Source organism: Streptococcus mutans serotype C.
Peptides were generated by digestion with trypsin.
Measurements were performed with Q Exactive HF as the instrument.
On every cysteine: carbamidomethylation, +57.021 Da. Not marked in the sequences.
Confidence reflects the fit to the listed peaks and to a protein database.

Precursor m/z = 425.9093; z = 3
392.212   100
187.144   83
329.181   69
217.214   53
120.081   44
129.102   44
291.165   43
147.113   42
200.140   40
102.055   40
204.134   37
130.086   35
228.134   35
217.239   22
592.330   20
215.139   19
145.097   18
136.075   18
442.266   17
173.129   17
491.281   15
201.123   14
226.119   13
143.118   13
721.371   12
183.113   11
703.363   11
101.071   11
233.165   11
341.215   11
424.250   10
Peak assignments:
  147.11 y1 +K
  204.13 y2 +G
  291.17 y3 +S
  392.21 y4 +T
  491.28 y5 +V
  592.33 y6 +T
  721.37 y7 +E
  215.14 b2 +TL
  329.18 b3 +N
  442.27 b4 +L
  129.10 y1-H2O
  130.09 y1-NH3
  703.36 y7-H2O
  424.25 b4-H2O
  187.14 a2
  173.13 internal TV-CO
  183.11 internal TV-H2O
  200.14 internal LN-CO
  201.12 internal TV
  228.13 internal LN
  341.22 internal LNL
  102.06 imm E
Shortlist:
* TLNLLETVTSGK, probability 0.99
Mods: none
Bond coverage: 10 of 11
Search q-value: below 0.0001
Protein: Amino acid ABC transporter ATP-binding protein (IGS65_004090, A0AAX1K593)
Organism: Streptococcus mutans
Neutral mass: 1274.706 Da